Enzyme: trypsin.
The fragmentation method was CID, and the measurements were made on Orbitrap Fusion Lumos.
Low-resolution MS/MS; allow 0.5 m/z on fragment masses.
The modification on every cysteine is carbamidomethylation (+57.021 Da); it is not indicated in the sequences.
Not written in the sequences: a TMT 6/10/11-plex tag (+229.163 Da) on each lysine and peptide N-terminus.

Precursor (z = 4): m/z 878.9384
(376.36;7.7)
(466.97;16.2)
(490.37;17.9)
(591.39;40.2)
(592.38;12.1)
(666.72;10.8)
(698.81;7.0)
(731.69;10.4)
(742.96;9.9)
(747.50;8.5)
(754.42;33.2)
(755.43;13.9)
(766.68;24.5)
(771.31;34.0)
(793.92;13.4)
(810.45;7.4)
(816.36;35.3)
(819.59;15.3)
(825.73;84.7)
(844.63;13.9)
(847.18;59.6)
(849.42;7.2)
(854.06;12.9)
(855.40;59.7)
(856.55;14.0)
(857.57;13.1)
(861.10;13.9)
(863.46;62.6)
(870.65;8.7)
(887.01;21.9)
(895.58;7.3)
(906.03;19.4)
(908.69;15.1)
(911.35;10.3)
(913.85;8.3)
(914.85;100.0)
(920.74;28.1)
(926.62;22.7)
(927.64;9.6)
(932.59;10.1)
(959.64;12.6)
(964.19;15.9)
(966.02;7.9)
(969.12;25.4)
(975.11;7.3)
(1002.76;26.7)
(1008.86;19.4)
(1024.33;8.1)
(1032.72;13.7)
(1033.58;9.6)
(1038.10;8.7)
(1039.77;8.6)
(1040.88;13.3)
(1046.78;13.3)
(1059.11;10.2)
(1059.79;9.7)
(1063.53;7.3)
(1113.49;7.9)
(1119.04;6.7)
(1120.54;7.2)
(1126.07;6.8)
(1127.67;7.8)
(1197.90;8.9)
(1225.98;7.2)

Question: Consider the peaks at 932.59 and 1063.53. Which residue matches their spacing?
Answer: The distance between the peaks is 130.94, which fits the residue mass of methionine (M), 131.04.

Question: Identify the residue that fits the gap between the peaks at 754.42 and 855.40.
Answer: A gap of 100.98 fits threonine (T), residue mass 101.05.

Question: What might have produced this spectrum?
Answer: IFQEQGMAESVHTWQDHGYLATYTNK
Chance of being right: 99%
Other candidates: none

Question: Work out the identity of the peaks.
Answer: y1 +K 376.36 | y3 +TN 591.39 | y4 +Y 754.42 | y5 +T 855.40 | y6 +A 926.62 | y7 +L 1039.77 | y10^2+ +HGY 698.81 | y14^2+ 964.19 | y15^2+ +H 1032.72 | y19^2+ 1225.98 | y23^3+ 966.02 | b4 747.50 | b6 +QG 932.59 | b7 +M 1063.53 | b13^2+ 844.63 | b16^2+ +WQD 1059.11 | b17^2+ +H 1127.67 | b18^3+ +G 771.31 | b19^3+ +Y 825.73 | b20^3+ +L 863.46 | b22^3+ +AT 920.74 | y2 or b2 490.37 | b12^2+ or y18^3+ 793.92 | y3 M+1 592.38 | y4 M+1 755.43 | y5 M+1 856.55 | y6 M+1 927.64

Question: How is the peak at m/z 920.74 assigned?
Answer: At m/z 920.74: b22^3+, corresponding to the first 22 residues (IFQEQGMAESVHTWQDHGYLAT), charge 3+.

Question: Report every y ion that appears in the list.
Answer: y1, y3, y4, y5, y6, y7, y10, y14, y15, y19 and y23.